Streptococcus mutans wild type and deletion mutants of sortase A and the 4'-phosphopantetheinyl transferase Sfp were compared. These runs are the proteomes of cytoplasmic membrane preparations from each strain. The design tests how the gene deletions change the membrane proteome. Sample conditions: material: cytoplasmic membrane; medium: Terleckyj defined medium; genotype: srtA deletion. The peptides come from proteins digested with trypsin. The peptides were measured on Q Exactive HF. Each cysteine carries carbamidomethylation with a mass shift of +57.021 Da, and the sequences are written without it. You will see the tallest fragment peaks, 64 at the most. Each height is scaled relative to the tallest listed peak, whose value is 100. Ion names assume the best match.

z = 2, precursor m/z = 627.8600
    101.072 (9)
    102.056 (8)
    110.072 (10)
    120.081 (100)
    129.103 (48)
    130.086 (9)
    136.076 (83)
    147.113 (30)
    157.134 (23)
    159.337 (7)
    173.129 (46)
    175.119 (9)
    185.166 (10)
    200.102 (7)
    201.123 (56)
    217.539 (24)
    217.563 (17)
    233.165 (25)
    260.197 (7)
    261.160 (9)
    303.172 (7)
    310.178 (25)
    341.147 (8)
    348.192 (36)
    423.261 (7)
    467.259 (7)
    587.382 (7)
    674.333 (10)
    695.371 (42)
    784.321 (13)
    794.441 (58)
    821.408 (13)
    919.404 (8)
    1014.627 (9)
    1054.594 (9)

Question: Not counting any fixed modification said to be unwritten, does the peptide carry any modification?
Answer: No, none to report.

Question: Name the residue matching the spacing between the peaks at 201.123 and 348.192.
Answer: A difference of 147.069 is observed; it matches phenylalanine (F), residue mass 147.068.

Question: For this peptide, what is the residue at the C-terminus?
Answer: Lysine, symbol K.

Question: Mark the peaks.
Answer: 147.113 is y1 +K, 310.178 is y2 +Y, 423.261 is y3 +I, 695.371 is y7, 794.441 is y8 +V, 1054.594 is y10 +FI, 201.123 is b2 +SL, 348.192 is b3 +F, 129.103 is y1-H2O, 130.086 is y1-NH3, 173.129 is a2, 233.165 is internal-LF-CO, 261.160 is internal-LF, 120.081 is immonium F, 136.076 is immonium Y

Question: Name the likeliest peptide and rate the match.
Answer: SLFIVGGASIYK (confidence 99%)

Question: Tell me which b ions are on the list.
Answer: b2 and b3.

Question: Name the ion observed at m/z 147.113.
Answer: The annotation at m/z 147.113 is y1, which stands for the last residue (K), charge 1+.